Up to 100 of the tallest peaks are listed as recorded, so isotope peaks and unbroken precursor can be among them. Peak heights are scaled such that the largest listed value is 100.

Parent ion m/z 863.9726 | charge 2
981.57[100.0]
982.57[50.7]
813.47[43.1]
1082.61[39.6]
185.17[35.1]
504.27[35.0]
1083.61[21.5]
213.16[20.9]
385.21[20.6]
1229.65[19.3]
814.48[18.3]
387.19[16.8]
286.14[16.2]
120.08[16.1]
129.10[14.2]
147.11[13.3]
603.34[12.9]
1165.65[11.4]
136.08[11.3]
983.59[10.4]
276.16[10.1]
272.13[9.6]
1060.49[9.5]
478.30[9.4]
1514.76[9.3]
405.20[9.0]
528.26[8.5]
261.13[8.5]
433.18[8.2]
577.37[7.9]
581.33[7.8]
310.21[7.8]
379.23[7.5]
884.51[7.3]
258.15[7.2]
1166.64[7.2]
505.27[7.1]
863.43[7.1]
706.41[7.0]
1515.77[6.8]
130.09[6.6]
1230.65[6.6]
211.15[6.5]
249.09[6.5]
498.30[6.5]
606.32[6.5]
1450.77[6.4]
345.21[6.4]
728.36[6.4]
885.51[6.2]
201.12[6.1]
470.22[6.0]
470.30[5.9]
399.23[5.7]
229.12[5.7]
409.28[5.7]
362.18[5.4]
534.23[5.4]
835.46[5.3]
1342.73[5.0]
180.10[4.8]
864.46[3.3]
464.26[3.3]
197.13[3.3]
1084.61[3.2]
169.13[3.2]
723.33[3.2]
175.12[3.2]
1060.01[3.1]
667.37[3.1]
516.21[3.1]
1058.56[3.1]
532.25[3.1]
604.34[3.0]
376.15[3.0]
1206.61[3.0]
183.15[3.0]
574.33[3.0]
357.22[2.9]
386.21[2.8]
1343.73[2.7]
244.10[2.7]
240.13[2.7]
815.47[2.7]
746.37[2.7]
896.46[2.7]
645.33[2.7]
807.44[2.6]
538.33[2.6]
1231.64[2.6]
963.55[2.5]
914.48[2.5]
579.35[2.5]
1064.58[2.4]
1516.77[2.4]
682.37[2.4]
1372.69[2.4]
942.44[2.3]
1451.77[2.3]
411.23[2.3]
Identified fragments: y1 +K at 147.11, y2 +E at 276.16, y3 +E at 405.20, y4 +V at 504.27, y5 +V at 603.34, y7 +PL at 813.47, y8 +A at 884.51, y9 +P at 981.57, y10 +T at 1082.61, y11 +M[+15.9949] at 1229.65, y12 +L at 1342.73, y14 +GD at 1514.76, y15++ +V at 807.44, b2 +LV at 213.16, b4 +GD at 385.21, b5 +L at 498.30, b6 +M[+15.9949] at 645.33, b7 +T at 746.37, b9 +PA at 914.48, y1-H2O at 129.10, y1-NH3 at 130.09, y2-H2O at 258.15, y3-H2O at 387.19, y9-H2O at 963.55, y10-H2O at 1064.58, y11-CH4SO at 1165.65, y11-H2O++ at 606.32, b6-CH4SO at 581.33, b7-H2O at 728.36, b9-H2O at 896.46, a2 at 185.17, a4 at 357.22, a5 at 470.30, PL-CO internal at 183.15, DL-CO internal at 201.12, PL internal at 211.15, DL internal at 229.12, M[+15.9949]T internal at 249.09, LM[+15.9949] internal at 261.13, VGD internal at 272.13, GDL internal at 286.14, PLV internal at 310.21, LM[+15.9949]T internal at 362.18, DLM[+15.9949] internal at 376.15, PAPL internal at 379.23, PLVV internal at 409.28, GDLM[+15.9949] internal at 433.18, PAPLV internal at 478.30, PLVVE internal at 538.33, PAPLVV internal at 577.37, PLVVEE internal at 667.37, b4 M+1 at 386.21, y4 M+1 at 505.27, y5 M+1 at 604.34, y7 M+1 at 814.48, y8 M+1 at 885.51, y9 M+1 at 982.57, y10 M+1 at 1083.61, y10 M+2 at 1084.61, y11-CH4SO M+1 at 1166.64, y11 M+1 at 1230.65, y11 M+2 at 1231.64, y12 M+1 at 1343.73, y14 M+1 at 1515.77, y14 M+2 at 1516.77
Putative IDs:
  LVGDLM[+15.9949]TPAPLVVEEK - 99%
Modified residues: oxidation on M6 | Mass error: +4.8 ppm | Bond coverage: 13 of 15 | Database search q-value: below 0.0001 | Measured neutral mass: 1725.931 Da | Order taken from the database: G3-D4, P10-L11

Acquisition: The material is from Arabidopsis thaliana. Recorded for this sample: strain: Col-0; genotype: wild type; material: seedlings (cotyledons); treatment: none (no lincomycin); time: 6 days after sowing; extract: soluble protein fraction. Proteins were proteolysed with trypsin. The mass spectrometer was Q Exactive.